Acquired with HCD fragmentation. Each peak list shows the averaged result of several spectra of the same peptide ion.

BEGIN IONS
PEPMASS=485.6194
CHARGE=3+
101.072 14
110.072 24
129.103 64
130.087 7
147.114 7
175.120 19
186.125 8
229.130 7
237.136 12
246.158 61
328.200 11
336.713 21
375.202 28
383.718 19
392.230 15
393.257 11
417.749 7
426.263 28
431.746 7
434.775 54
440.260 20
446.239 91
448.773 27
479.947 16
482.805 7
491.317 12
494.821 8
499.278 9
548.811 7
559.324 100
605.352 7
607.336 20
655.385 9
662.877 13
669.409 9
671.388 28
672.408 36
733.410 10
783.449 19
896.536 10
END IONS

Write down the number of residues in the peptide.
12 residues.

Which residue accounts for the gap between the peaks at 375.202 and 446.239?
Subtraction gives 71.037, which matches the residue mass of alanine (A) (71.037).

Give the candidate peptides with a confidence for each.
LKREQQLLAEAR (99%)

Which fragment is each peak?
101.072 immonium Q; 175.120 y1+; 229.130 y2-NH3+; 246.158 y2+; 328.200 b5++; 375.202 y3+; 383.718 b6-NH3++; 392.230 b6++; 440.260 b7-NH3++; 446.239 y4+; 448.773 b7++; 479.947 prec-NH3+++; 559.324 y5+; 605.352 b10++; 607.336 y10++; 662.877 y11-NH3++; 671.388 y11++; 672.408 y6+; 783.449 b6+; 896.536 b7+

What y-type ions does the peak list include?
y1, y2, y3, y4, y5, y6, y10 and y11.

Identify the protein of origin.
Biopolymer transport protein ExbB (exbB, P0ABU7), residues 55 to 66.